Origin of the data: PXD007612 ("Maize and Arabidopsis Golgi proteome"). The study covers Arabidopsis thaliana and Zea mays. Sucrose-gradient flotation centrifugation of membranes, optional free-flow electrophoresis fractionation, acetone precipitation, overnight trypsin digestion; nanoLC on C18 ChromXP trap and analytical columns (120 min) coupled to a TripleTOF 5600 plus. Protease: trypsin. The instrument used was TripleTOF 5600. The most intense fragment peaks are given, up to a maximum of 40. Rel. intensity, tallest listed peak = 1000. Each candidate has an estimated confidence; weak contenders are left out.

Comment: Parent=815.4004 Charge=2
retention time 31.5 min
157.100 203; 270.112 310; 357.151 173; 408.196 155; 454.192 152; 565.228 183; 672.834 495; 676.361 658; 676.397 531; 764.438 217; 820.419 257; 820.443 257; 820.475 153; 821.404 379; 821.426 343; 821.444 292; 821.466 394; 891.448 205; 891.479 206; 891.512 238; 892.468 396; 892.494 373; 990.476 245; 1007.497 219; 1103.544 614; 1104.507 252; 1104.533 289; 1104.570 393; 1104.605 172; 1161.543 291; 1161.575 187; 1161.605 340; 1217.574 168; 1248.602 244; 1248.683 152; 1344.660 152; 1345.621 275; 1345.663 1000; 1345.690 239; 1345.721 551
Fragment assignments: 157.100: b2; 270.112: internal GPD; 454.192: internal PSGPD; 672.834: y14^2+; 676.361: y6; 820.443: y8; 891.479: y9; 1103.544: y11; 1104.507: b13-H2O; 1104.533: y11 M+1; 1344.660: y14
Putative peptide: GVEPSGPDAGSPAFSVR (confidence 0.90)
Calculated monoisotopic mass: 1628.7794 Da; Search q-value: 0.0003; Order not fixed by the main ion series: G1-V2, P4-G6, P7-D8, G10-S11, P12-R17